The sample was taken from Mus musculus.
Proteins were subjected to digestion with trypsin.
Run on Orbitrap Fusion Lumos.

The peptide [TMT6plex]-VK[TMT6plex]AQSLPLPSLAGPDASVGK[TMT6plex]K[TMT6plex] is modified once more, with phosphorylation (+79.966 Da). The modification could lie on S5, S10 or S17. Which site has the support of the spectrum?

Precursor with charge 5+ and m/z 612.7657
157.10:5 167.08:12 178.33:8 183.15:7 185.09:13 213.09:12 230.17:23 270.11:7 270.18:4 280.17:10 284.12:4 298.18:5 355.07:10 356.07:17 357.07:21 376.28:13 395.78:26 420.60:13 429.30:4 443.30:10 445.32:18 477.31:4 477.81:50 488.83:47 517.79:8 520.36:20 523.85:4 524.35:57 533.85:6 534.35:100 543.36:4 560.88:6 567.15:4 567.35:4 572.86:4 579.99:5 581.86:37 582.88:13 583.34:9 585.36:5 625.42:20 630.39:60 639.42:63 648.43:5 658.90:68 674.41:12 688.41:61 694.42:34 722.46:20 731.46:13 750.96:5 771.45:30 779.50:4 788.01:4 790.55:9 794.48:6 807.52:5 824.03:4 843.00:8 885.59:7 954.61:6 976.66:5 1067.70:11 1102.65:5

The modified site is S5, giving [TMT6plex]-VK[TMT6plex]AQS[Phospho]LPLPSLAGPDASVGK[TMT6plex]K[TMT6plex]. Judged by b6^2 at 583.34, b8^2 at 688.41 and y13^2 at 843.00, the fit is to S5 and not to S10. When tested against y8^2 at 630.39, y9^2 at 658.90 and b8^2 at 688.41, the placement at S5 holds and the placement at S17 does not.

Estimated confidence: 99%
Fragment annotation: y1 = 376.28 | y3 = 790.55 | y3^2 = 395.78 | y4^2 = 445.32 | y5 = 976.66 | y5^2 = 488.83 | y6^2 = 524.35 | y7^2 = 581.86 | y8^2 = 630.39 | y8^3 = 420.60 | y9^2 = 658.90 | y10^2 = 694.42 | y11^2 = 750.96 | y12^2 = 794.48 | y13^2 = 843.00 | b4 = 885.59 | b4^2 = 443.30 | b6^2 = 583.34 | b8^2 = 688.41 | y7-18^2 = 572.86 | b5-98 = 954.61 | b5-98^2 = 477.81 | b5-18^2 = 517.79 | b6-98 = 1067.70 | b6-98^2 = 534.35 | b7-98^2 = 582.88 | b8-98^2 = 639.42 | b10-98^2 = 731.46 | b10-18^2 = 771.45 | b11-98^2 = 788.01 | int. VG = 157.10 | int. PS-18 = 167.08 | int. PS = 185.09 | int. PD = 213.09 | int. GPD = 270.11 | int. LPS-18 = 280.17 | int. PDA = 284.12 | int. LPS = 298.18 | int. K[TMT6plex]A = 429.30 | tag ion = 230.17